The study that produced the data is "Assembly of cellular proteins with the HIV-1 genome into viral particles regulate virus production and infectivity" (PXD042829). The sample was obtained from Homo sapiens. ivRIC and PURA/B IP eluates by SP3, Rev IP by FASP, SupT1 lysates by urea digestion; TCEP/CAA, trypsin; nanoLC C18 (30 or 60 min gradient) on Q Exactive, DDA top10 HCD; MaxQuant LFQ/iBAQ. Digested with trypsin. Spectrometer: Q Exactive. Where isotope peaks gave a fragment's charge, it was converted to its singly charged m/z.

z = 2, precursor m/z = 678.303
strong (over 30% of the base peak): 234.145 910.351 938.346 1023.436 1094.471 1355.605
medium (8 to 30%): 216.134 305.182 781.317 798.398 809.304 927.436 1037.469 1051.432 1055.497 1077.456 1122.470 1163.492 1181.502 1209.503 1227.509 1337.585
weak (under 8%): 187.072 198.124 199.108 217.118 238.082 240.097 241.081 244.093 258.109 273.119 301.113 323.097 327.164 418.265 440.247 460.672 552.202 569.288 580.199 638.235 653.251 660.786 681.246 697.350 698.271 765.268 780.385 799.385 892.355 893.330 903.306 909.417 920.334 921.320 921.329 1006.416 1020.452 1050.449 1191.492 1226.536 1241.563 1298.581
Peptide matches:
- GGGEQETQELASK + a sodium ion in place of a proton (+21.982 Da) (site open), probability 90%
From protein: Transcriptional regulator protein Pur-beta (PURB, Q96QR8)
Protein positions: 25-37
Precursor neutral mass: 1354.591 Da
Identified fragments:
187.072	int GE
216.134	y2-H2O
217.118	y2-NH3
234.145	y2
240.097	int EQ-H2O
244.093	int GGE
258.109	int EQ
273.119	a4
301.113	b4
305.182	y3
418.265	y4
569.288	y5
697.350	y6
780.385	y7-H2O
798.398	y7
909.417	y8-H2O
910.351	a9
920.334	b9-H2O
921.320	b9-NH3
927.436	y8
938.346	b9
1023.436	a10
1051.432	b10
1055.497	y9
1094.471	a11
1122.470	b11
1181.502	a12
1191.492	b12-H2O
1209.503	b12
1241.563	y11
1298.581	y12
1355.605	parent